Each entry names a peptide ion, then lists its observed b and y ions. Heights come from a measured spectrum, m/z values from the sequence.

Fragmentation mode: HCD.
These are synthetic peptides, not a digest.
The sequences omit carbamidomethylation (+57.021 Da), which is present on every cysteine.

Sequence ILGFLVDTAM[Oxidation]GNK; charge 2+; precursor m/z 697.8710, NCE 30
```
147.113 24 [y_1]
227.175 614 [b_2]
261.156 88 [y_2]
284.197 513 [b_3]
318.177 599 [y_3]
431.265 379 [b_4]
465.213 130 [y_4]
482.742 19 [y_9^2]
536.250 117 [y_5]
544.349 62 [b_5]
556.276 18 [y_10^2]
637.297 275 [y_6]
641.329 37 [y_12^2]
643.418 11 [b_6]
752.324 722 [y_7]
851.393 919 [y_8]
964.477 685 [y_9]
1077.565 12 [b_10]
1111.545 148 [y_10]
1168.567 999 [y_11]
1281.651 93 [y_12]
```

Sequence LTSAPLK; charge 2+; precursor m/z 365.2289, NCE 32
```
147.113 260 [y_1]
215.139 100 [b_2]
260.197 125 [y_2]
357.250 999 [y_3]
428.287 151 [y_4]
470.261 5 [b_5]
515.319 324 [y_5]
616.366 358 [y_6]
```

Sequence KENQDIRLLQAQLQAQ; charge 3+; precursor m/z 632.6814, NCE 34
```
147.076 999 [y_1]
218.114 450 [y_2]
258.145 29 [b_2]
346.172 27 [y_3]
442.733 19 [b_7^2]
499.275 21 [b_8^2]
555.817 95 [b_9^2]
615.273 109 [b_5]
619.846 324 [b_10^2]
655.365 307 [b_11^2]
719.394 575 [b_12^2]
775.936 150 [b_13^2]
839.965 90 [b_14^2]
875.484 46 [b_15^2]
884.458 33 [b_7]
884.471 33 [y_15^2]
997.543 23 [b_8]
1110.627 36 [b_9]
1238.685 29 [b_10]
1309.722 41 [b_11]
```

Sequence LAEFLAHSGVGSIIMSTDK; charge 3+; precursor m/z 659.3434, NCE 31
```
147.113 481 [y_1]
185.128 741 [b_2]
262.140 139 [y_2]
314.171 132 [b_3]
363.187 124 [y_3]
404.218 109 [y_7^2]
450.219 282 [y_4]
461.239 132 [b_4]
581.260 439 [y_5]
666.335 264 [y_13^2]
694.344 545 [y_6]
701.853 270 [y_14^2]
758.395 324 [y_15^2]
807.421 173 [b_16^2]
807.428 173 [y_7]
831.930 504 [y_16^2]
857.945 156 [b_17^2]
896.451 999 [y_17^2]
931.969 562 [y_18^2]
951.482 297 [y_9]
1025.542 166 [b_10]
1107.571 176 [y_11]
1194.604 241 [y_12]
```

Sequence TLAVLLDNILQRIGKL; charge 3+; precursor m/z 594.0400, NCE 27
```
132.102 162 [y_1]
215.139 410 [b_2]
286.176 266 [b_3]
385.245 73 [b_4]
527.840 85 [y_9^2]
585.354 303 [y_10^2]
641.896 329 [y_11^2]
698.438 495 [y_12^2]
714.462 80 [y_6]
747.972 339 [y_13^2]
783.490 999 [y_14^2]
827.546 87 [y_7]
840.483 63 [b_8]
1169.700 113 [y_10]
```

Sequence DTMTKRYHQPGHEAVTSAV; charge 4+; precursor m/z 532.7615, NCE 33
```
118.086 517 [y_1]
189.123 91 [y_2]
217.082 49 [b_2]
484.898 83 [b_12^3]
517.248 44 [b_8^2]
527.912 549 [b_13^3]
551.591 999 [b_14^3]
581.277 140 [b_9^2]
584.614 196 [b_15^3]
618.297 85 [b_16^3]
647.307 70 [b_17^3]
726.844 165 [b_12^2]
733.366 22 [b_6]
791.365 105 [b_13^2]
826.884 271 [b_14^2]
876.418 117 [b_15^2]
896.429 22 [b_7]
970.458 21 [b_17^2]
1033.488 19 [b_8]
1161.547 17 [b_9]
```

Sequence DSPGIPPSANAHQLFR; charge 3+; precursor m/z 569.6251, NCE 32
```
175.119 23 [y_1]
203.066 10 [b_2]
322.187 11 [y_2]
350.698 8 [y_5^2]
357.140 71 [b_4]
435.271 9 [y_3]
443.238 8 [y_7^2]
470.225 24 [b_5]
478.757 17 [y_8^2]
522.273 44 [y_9^2]
563.330 25 [y_4]
570.799 226 [y_10^2]
619.325 999 [y_11^2]
675.867 6 [y_12^2]
700.389 36 [y_5]
752.905 9 [y_14^2]
771.426 20 [y_6]
885.469 21 [y_7]
956.506 17 [y_8]
1043.538 45 [y_9]
1140.591 65 [y_10]
1237.644 7 [y_11]
```

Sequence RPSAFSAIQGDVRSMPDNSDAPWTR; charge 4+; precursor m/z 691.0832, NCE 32
```
175.119 234 [y_1]
276.167 44 [y_2]
280.153 234 [y_4^2]
315.672 49 [y_5^2]
359.188 52 [b_7^2]
412.230 77 [b_4]
462.246 132 [y_3]
559.299 588 [y_4]
579.762 54 [y_10^2]
630.336 569 [y_5]
646.331 198 [b_6]
672.990 60 [b_19^3]
693.368 77 [b_13^2]
717.368 999 [b_7]
736.884 98 [b_14^2]
745.363 259 [y_6]
766.849 39 [y_13^2]
802.404 272 [b_15^2]
816.383 345 [y_14^2]
829.389 57 [b_23^3]
830.452 341 [b_8]
832.395 116 [y_7]
873.897 45 [y_15^2]
902.408 368 [y_16^2]
908.444 238 [b_17^2]
946.438 95 [y_8]
965.465 77 [b_18^2]
966.437 326 [y_17^2]
1066.495 134 [b_20^2]
1130.559 83 [b_11]
1158.517 52 [y_10]
```

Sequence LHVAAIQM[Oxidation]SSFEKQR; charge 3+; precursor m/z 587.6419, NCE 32
```
175.119 199 [y_1]
251.150 999 [b_2]
303.178 104 [y_2]
350.219 301 [b_3]
367.221 45 [b_7^2]
397.711 63 [y_6^2]
421.256 65 [b_4]
431.272 119 [y_3]
440.739 38 [b_8^2]
441.227 68 [y_7^2]
492.293 253 [b_5]
514.745 50 [y_8^2]
560.315 141 [y_4]
578.774 268 [y_9^2]
605.377 158 [b_6]
635.316 163 [y_10^2]
665.827 23 [b_12^2]
670.835 168 [y_11^2]
706.354 390 [y_12^2]
707.383 214 [y_5]
733.436 76 [b_7]
755.888 437 [y_13^2]
794.416 214 [y_6]
824.417 66 [y_14^2]
881.448 374 [y_7]
1028.483 167 [y_8]
1156.542 100 [y_9]
```

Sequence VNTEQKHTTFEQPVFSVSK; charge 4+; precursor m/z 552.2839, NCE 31
```
147.113 78 [y_1]
214.119 164 [b_2]
234.145 313 [y_2]
284.160 47 [y_5^2]
315.166 57 [b_3]
333.213 122 [y_3]
382.221 239 [y_7^2]
396.200 4 [b_10^3]
419.214 3 [b_7^2]
420.245 255 [y_4]
439.214 53 [b_11^3]
444.209 25 [b_4]
469.738 7 [b_8^2]
481.900 29 [b_12^3]
520.262 38 [b_9^2]
567.314 999 [y_5]
593.796 97 [b_10^2]
634.830 4 [y_11^2]
658.318 413 [b_11^2]
658.330 413 [b_17^3]
666.382 142 [y_6]
722.347 508 [b_12^2]
763.435 317 [y_7]
770.873 15 [b_13^2]
820.407 21 [b_14^2]
837.421 13 [b_7]
938.469 18 [b_8]
1039.517 15 [b_9]
1315.628 7 [b_11]
```